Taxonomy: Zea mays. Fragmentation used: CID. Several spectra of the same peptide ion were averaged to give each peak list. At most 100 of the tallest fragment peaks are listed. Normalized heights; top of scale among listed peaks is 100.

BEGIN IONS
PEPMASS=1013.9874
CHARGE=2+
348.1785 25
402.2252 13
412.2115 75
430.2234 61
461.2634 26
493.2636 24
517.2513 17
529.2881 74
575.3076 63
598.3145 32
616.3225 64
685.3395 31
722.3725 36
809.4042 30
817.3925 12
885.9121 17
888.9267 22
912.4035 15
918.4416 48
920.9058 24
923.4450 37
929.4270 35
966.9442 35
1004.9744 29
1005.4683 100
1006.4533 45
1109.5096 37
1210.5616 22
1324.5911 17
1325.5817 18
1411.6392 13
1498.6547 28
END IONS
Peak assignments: y3 +NSK = 348.1785, y4 +L = 461.2634, y5 +N = 575.3076, y6 +F = 722.3725, y7 +S = 809.4042, y8 +N = 923.4450, y10 +GE = 1109.5096, y11 +T = 1210.5616, y12 +N = 1324.5911, y13 +S = 1411.6392, y14 +S = 1498.6547, b5 = 430.2234, b6 +V = 529.2881, b7 +S = 616.3225, b9 +SN = 817.3925, b10 +T = 918.4416, b5-H2O = 412.2115, b7-H2O = 598.3145, b8-H2O = 685.3395, a5 = 402.2252, precursor-H2O++ = 1004.9744, precursor-NH3++ = 1005.4683, y12 iso1 = 1325.5817
Likeliest peptide: AVSTAVSSNTGENSFNLNSK
Probability correct: 0.99
Close rivals: none
Mods: none; Calculated monoisotopic mass: 2025.9603 Da; Explained intensity: 79%; Residues whose order the peaks leave open: A1-A5, G11-E12, N18-K20